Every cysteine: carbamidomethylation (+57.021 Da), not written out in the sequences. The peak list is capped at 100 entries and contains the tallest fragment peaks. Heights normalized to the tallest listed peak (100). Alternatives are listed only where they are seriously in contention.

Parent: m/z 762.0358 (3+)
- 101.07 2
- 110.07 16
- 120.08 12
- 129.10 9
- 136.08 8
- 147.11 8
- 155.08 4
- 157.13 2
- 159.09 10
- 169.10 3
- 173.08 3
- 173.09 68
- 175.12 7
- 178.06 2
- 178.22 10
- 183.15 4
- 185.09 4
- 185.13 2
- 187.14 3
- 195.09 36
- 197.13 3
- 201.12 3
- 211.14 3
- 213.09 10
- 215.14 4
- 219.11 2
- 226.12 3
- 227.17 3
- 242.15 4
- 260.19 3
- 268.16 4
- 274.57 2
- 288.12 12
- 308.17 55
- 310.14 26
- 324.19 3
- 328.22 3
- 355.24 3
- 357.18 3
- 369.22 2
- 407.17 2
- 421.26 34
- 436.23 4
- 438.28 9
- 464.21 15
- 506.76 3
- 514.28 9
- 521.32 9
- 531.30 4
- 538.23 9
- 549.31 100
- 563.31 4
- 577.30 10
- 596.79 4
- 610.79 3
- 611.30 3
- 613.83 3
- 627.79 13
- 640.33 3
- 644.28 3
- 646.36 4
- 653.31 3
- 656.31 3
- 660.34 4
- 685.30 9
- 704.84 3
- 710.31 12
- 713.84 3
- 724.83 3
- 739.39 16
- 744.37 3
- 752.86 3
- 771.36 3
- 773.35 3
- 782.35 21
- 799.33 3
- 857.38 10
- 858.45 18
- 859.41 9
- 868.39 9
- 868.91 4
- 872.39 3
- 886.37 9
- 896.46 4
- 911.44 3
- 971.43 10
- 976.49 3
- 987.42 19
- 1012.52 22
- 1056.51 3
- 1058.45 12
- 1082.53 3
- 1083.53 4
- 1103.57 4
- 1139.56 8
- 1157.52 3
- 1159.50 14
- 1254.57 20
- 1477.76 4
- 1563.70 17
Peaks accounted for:
173.09,y2 +PG
288.12,y3 +D
710.31,y7
857.38,y8 +F
971.43,y9 +N
1058.45,y10 +S
1159.50,y11 +T
713.84,y14++ +PGL
771.36,y15++ +D
868.39,y17++ +PP
195.09,b2 +GH
308.17,b3 +L
421.26,b4 +L
549.31,b5 +Q
646.36,b6 +P
858.45,b8 +PD
1012.52,b10 +PG
506.76,b10++
563.31,b11++ +L
613.83,b12++ +T
1056.51,b20++
155.08,y2-H2O
1254.57,y12-H2O
627.79,y12-H2O++
656.31,y13-H2O++
704.84,y14-H2O++
531.30,b5-H2O
521.32,a5
185.09,PD-CO internal
187.14,LT-CO internal
197.13,LT-H2O internal
213.09,PD internal
215.14,LT internal
226.12,QP internal
227.17,LL internal
242.15,LQ internal
268.16,PGL internal
310.14,PPD internal
355.24,LLQ internal
369.22,PGLT internal
464.21,PPDPG internal
577.30,PPDPGL internal
101.07,imm(Q)
110.07,imm(H)
120.08,imm(F)
868.91,y17++ M+1
Suggested sequence: GHLLQPPDPGLTSNFGHLDDPG
Certainty: confident, 99%
Modifications: none
Theoretical neutral mass: 2283.0920 Da
Matched intensity: 67%
Backbone bonds with an ion: 15 of 21
Neutral mass: 2283.086 Da
Peptide ends: one end was not made by the enzyme
Residues the ladder does not order: G1-H2, P9-G10, G16-D19, P21-G22

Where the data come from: Sample conditions: run type: standard; material: synthetic tryptic peptide pool. Data were collected with HCD fragmentation on Orbitrap Fusion ETD. These are synthetic peptides, not a digest.